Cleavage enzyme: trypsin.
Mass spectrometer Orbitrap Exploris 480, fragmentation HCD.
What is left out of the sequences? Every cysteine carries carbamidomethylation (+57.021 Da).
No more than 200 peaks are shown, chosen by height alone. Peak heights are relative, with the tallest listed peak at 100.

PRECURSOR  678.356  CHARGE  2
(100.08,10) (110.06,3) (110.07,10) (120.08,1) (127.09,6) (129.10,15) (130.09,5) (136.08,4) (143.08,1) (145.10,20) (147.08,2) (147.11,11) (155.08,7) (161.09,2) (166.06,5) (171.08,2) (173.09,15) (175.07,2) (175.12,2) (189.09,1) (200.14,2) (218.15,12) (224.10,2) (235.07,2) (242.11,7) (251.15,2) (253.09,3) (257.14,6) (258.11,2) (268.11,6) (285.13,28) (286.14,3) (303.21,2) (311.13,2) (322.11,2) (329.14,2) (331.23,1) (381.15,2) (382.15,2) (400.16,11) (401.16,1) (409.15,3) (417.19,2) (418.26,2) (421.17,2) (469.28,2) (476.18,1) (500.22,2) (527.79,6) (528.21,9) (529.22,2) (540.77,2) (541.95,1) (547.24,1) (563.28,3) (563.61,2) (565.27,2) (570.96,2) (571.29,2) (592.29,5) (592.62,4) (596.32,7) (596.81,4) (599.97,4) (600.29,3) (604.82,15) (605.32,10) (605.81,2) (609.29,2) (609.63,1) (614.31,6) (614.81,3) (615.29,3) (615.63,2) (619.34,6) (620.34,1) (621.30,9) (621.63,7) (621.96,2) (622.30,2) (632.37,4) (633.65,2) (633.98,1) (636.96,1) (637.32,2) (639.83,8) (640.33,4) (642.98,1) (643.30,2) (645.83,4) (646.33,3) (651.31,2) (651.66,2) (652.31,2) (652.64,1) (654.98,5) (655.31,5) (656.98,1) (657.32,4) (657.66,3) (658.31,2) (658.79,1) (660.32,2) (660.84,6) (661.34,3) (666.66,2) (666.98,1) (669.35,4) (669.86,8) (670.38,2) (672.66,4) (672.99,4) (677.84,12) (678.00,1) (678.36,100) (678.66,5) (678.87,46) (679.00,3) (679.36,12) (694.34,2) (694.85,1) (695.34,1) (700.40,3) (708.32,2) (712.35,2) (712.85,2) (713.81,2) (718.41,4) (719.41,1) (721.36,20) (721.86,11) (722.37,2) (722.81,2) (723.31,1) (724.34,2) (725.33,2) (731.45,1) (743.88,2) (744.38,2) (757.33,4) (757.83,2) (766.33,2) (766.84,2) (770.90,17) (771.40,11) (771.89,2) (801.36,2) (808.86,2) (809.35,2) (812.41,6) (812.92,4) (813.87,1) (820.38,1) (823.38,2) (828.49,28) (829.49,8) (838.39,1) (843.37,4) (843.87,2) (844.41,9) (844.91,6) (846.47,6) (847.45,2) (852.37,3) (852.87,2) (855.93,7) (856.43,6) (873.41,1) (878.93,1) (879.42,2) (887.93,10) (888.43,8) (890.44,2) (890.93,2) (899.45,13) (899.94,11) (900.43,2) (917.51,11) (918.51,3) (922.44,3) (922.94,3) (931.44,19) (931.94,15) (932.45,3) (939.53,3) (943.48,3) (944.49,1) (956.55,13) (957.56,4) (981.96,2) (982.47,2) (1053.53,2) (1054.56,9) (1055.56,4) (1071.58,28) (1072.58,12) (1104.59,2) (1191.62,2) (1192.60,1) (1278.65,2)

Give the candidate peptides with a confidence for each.
1. FHDQPVSIERK - confident, 99%

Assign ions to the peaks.
y7 828.49; b2 285.13; y9 1071.58; y1-18 129.10; y10^2 604.82; y8 956.55; y9 iso1 1072.58; b3 400.16; y1 147.11; imm H 110.07; y10^2 iso1 605.32; y9-17 1054.56; y7 iso1 829.49; a2 257.14; y1-17 130.09; p-18^2 669.35; y8 iso1 957.56; y9-17 iso1 1055.56; y5 632.37; y8-17 939.53; b2 iso1 286.14; y2 303.21; b3-18 382.15; b6 724.34; internal HDQ 381.15; imm F 120.08; b3 iso1 401.16
Probable co-eluting peptide: ATSSM(ox)VYSHHAQVSNSIAK (3+, m/z 678.66): b2 173.09; y2 218.15; y3 331.23; y4 418.26; y6 619.34; y7 718.41; y8 846.47; y9 917.51; y11 1191.62; y12 1278.65